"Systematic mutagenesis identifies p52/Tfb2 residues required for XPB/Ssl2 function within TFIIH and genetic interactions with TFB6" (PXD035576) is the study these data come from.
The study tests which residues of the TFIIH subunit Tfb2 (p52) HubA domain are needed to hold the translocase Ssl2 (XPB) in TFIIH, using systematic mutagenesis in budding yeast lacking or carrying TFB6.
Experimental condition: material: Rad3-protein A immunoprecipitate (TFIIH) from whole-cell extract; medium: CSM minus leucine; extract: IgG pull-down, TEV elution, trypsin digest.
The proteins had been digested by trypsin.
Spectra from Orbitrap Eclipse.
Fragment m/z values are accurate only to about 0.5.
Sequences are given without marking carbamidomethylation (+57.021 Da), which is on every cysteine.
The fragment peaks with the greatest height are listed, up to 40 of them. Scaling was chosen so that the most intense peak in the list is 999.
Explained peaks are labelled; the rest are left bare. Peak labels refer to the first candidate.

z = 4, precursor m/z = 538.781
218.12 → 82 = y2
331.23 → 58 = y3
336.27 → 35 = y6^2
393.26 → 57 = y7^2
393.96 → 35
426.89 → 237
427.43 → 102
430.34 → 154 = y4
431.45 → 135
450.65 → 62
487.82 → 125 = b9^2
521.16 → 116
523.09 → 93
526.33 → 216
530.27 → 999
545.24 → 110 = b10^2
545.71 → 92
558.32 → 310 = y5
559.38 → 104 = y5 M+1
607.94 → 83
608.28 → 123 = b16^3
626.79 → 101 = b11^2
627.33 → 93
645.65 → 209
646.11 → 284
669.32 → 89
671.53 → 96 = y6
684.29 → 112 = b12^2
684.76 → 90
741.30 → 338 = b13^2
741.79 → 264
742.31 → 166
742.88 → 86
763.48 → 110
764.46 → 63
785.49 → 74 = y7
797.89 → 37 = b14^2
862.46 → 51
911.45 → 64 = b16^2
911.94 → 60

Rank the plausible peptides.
{"HVDHTTGLIDYDNLQVLAK": "very high, 99%"}

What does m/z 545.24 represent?
Peak at m/z 545.24, assigned b10^2: the first 10 residues (HVDHTTGLID), charge 2+.